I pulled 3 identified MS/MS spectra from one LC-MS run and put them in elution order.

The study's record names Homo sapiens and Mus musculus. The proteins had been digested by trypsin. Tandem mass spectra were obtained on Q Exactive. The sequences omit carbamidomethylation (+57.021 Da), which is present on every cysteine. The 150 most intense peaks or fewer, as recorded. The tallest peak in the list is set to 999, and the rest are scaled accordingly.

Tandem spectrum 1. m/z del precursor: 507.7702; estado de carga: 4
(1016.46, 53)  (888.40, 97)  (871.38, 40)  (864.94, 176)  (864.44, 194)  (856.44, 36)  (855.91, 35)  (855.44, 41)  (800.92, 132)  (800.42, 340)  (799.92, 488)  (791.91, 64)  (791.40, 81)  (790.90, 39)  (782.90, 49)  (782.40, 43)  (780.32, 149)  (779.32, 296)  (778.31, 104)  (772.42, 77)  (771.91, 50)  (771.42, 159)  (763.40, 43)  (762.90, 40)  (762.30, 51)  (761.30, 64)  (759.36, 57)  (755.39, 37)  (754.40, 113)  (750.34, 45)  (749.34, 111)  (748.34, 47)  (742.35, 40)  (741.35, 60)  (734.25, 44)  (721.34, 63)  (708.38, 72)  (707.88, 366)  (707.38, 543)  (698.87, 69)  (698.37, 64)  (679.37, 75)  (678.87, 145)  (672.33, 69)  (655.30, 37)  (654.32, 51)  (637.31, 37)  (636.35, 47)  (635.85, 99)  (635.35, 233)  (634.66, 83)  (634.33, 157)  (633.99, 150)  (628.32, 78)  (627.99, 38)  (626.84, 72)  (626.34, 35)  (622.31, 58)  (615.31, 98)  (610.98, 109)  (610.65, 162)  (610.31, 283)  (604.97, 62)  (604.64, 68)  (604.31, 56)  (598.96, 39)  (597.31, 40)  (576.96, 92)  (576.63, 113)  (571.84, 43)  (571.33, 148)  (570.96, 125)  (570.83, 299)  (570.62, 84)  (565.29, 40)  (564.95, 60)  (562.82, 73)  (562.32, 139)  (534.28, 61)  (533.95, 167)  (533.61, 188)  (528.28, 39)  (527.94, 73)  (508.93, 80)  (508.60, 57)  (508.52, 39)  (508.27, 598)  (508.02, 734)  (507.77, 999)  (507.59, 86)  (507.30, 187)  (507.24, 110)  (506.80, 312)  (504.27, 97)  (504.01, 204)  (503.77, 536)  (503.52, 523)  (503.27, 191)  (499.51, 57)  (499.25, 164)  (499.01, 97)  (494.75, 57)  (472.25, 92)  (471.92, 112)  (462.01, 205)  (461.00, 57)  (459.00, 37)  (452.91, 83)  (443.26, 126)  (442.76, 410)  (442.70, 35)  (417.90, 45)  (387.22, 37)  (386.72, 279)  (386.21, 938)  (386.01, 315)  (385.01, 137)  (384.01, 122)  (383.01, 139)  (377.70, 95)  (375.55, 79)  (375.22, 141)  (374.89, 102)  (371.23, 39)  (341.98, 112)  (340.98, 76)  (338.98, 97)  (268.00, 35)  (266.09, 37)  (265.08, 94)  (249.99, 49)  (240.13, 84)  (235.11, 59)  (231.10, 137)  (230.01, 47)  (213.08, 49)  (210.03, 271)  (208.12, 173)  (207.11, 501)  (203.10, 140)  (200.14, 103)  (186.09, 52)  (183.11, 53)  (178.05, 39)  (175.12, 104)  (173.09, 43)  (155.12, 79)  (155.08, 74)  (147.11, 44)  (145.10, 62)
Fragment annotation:
| m/z | ion |
|---|---|
| 175.12 | y1 +R |
| 771.42 | y7 |
| 386.21 | y7^2+ |
| 442.76 | y8^2+ +I |
| 570.83 | y10^2+ +QK |
| 635.35 | y11^2+ +E |
| 678.87 | y12^2+ +S |
| 452.91 | y12^3+ |
| 707.38 | y13^2+ +G |
| 471.92 | y13^3+ |
| 799.92 | y15^2+ +GQ |
| 533.61 | y15^3+ |
| 864.44 | y16^2+ +E |
| 576.63 | y16^3+ |
| 610.31 | y17^3+ +T |
| 633.99 | y18^3+ +A |
| 200.14 | b2 +KA |
| 615.31 | b6 |
| 672.33 | b7 +G |
| 759.36 | b8 +S |
| 888.40 | b9 +E |
| 1016.46 | b10 +Q |
| 754.40 | y7-17 |
| 377.70 | y7-17^2+ |
| 562.32 | y10-17^2+ |
| 626.34 | y11-18^2+ |
| 626.84 | y11-17^2+ |
| 698.37 | y13-18^2+ |
| 698.87 | y13-17^2+ |
| 762.90 | y14-17^2+ |
| 790.90 | y15-18^2+ |
| 791.40 | y15-17^2+ |
| 855.44 | y16-18^2+ |
| 855.91 | y16-17^2+ |
| 183.11 | b2-17 |
| 597.31 | b6-18 |
| 654.32 | b7-18 |
| 655.30 | b7-17 |
| 741.35 | b8-18 |
| 871.38 | b9-17 |
| 503.27 | prec-18^4+ |
| 503.52 | prec-17^4+ |
| 507.77 | prec^4+ |
| 145.10 | int AT-28 |
| 155.08 | int PG |
| 173.09 | int AT |
| 186.09 | int GQ |
| 203.10 | int TE-28 |
| 213.08 | int TE-18 |
| 231.10 | int TE |
| 386.72 | y7^2+ isotope |
| 387.22 | y7^2+ 2nd isotope |
| 443.26 | y8^2+ isotope |
| 472.25 | y13^3+ isotope |
| 503.77 | prec-17^4+ isotope |
| 504.01 | prec-17^4+ 2nd isotope |
| 508.02 | prec^4+ isotope |
| 508.27 | prec^4+ 2nd isotope |
| 508.52 | prec^4+ 3rd isotope |
| 533.95 | y15^3+ isotope |
| 562.82 | y10-17^2+ isotope |
| 571.33 | y10^2+ isotope |
| 571.84 | y10^2+ 2nd isotope |
| 610.65 | y17^3+ isotope |
| 610.98 | y17^3+ 2nd isotope |
| 634.33 | y18^3+ isotope |
| 635.85 | y11^2+ isotope |
| 636.35 | y11^2+ 2nd isotope |
| 707.88 | y13^2+ isotope |
| 708.38 | y13^2+ 2nd isotope |
| 763.40 | y14-17^2+ isotope |
| 791.91 | y15-17^2+ isotope |
| 800.42 | y15^2+ isotope |
| 800.92 | y15^2+ 2nd isotope |
| 864.94 | y16^2+ isotope |
Peptide call: KATEGQGSEQKIPGATNRR (0.99)
PTMs: none; Order not shown by the fragments: G5-Q6, P13-R18

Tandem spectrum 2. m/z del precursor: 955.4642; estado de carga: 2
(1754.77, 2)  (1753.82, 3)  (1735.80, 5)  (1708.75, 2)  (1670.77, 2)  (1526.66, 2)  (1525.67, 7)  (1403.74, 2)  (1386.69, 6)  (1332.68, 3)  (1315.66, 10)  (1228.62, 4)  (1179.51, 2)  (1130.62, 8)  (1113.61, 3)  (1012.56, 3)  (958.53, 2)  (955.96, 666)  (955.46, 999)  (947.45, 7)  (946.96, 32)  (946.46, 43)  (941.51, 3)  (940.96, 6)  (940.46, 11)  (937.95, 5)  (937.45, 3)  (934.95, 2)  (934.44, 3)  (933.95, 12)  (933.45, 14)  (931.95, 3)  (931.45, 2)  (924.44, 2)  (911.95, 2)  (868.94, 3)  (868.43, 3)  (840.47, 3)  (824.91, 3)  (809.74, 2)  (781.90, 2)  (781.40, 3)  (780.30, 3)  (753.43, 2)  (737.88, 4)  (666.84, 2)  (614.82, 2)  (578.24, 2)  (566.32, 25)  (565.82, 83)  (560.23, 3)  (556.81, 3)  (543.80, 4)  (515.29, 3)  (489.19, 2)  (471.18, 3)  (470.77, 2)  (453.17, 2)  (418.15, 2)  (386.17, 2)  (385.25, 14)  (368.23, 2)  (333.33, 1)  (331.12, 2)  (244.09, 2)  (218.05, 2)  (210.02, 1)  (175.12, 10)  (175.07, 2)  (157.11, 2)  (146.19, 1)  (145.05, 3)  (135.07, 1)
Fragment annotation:
| m/z | ion |
|---|---|
| 175.12 | y1 +R |
| 385.25 | y3 +PL |
| 958.53 | y8 |
| 515.29 | y9^2+ +A |
| 1130.62 | y10 +T |
| 565.82 | y10^2+ |
| 1332.68 | y12 +SD |
| 666.84 | y12^2+ |
| 1403.74 | y13 +A |
| 737.88 | y14^2+ +A |
| 781.40 | y15^2+ +S |
| 824.91 | y16^2+ +S |
| 868.43 | y17^2+ +S |
| 911.95 | y18^2+ +S |
| 175.07 | b2 +SS |
| 578.24 | b7 |
| 780.30 | b9 +SD |
| 1525.67 | b16 |
| 1735.80 | b18 +PL |
| 157.11 | y1-18 |
| 368.23 | y3-17 |
| 753.43 | y6-17 |
| 840.47 | y7-17 |
| 941.51 | y8-17 |
| 1012.56 | y9-17 |
| 1113.61 | y10-17 |
| 556.81 | y10-18^2+ |
| 1228.62 | y11-17 |
| 614.82 | y11-17^2+ |
| 1315.66 | y12-17 |
| 1386.69 | y13-17 |
| 244.09 | b3-18 |
| 331.12 | b4-18 |
| 418.15 | b5-18 |
| 489.19 | b6-18 |
| 560.23 | b7-18 |
| 946.46 | prec-18^2+ |
| 955.46 | prec^2+ |
| 566.32 | y10^2+ isotope |
| 781.90 | y15^2+ isotope |
| 868.94 | y17^2+ isotope |
| 946.96 | prec-18^2+ isotope |
| 955.96 | prec^2+ isotope |
Peptide call: SSSSSAASDTATSTQRPLR (0.99)
PTMs: none; Order not shown by the fragments: S8-D9, T12-R16, P17-L18

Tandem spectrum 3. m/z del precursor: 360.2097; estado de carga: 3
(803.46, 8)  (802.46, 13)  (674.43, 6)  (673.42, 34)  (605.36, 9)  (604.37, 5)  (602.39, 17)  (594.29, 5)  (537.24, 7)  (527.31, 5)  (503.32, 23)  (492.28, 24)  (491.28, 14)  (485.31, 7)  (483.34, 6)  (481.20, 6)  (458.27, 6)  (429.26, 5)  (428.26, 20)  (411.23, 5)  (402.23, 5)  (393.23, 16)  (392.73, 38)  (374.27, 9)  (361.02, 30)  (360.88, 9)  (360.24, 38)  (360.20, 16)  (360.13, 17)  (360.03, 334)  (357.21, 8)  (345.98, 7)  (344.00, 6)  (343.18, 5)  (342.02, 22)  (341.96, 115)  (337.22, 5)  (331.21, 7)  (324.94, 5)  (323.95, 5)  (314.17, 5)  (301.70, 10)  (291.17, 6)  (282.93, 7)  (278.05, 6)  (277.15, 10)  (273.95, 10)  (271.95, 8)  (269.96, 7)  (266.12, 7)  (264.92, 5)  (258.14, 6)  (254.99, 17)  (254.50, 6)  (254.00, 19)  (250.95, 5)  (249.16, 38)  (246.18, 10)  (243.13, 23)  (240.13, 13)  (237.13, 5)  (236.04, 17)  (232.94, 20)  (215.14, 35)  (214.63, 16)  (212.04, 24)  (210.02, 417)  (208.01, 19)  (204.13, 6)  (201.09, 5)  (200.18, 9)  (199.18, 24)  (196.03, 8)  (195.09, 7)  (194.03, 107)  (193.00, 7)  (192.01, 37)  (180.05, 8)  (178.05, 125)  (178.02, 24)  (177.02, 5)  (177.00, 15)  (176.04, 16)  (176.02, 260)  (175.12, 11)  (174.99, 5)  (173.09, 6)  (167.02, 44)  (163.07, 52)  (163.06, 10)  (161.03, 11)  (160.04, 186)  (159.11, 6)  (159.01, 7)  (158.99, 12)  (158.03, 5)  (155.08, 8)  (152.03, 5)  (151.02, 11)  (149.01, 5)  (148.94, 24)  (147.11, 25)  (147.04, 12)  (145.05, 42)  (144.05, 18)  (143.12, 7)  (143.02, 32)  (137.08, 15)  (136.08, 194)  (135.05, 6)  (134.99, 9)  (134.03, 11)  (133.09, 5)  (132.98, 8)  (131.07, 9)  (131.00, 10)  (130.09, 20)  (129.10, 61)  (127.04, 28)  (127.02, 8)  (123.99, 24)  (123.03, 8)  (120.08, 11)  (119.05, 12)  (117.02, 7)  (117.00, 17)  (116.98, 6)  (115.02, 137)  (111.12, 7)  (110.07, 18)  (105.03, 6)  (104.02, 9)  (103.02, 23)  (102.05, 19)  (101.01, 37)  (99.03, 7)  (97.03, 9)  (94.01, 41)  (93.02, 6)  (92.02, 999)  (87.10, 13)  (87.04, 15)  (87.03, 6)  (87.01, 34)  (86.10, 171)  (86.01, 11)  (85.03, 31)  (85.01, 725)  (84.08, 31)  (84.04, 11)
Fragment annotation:
| m/z | ion |
|---|---|
| 147.11 | y1 +K |
| 246.18 | y2 +V |
| 374.27 | y3 +K |
| 503.32 | y4 +E |
| 602.39 | y5 +V |
| 301.70 | y5^2+ |
| 673.42 | y6 +A |
| 337.22 | y6^2+ |
| 802.46 | y7 +E |
| 458.27 | y8^2+ +L |
| 277.15 | b2 +YL |
| 129.10 | y1-18 |
| 130.09 | y1-17 |
| 485.31 | y4-18 |
| 392.73 | y7-18^2+ |
| 249.16 | a2 |
| 84.04 | imm. E-18 |
| 84.08 | imm. K-17 |
| 86.10 | imm. L/I |
| 102.05 | imm. E |
| 136.08 | imm. Y |
| 137.08 | imm. Y isotope |
| 393.23 | y7-18^2+ isotope |
| 674.43 | y6 isotope |
| 803.46 | y7 isotope |
Peptide call: YLEAVEKVK (0.90)
PTMs: none; Order not shown by the fragments: none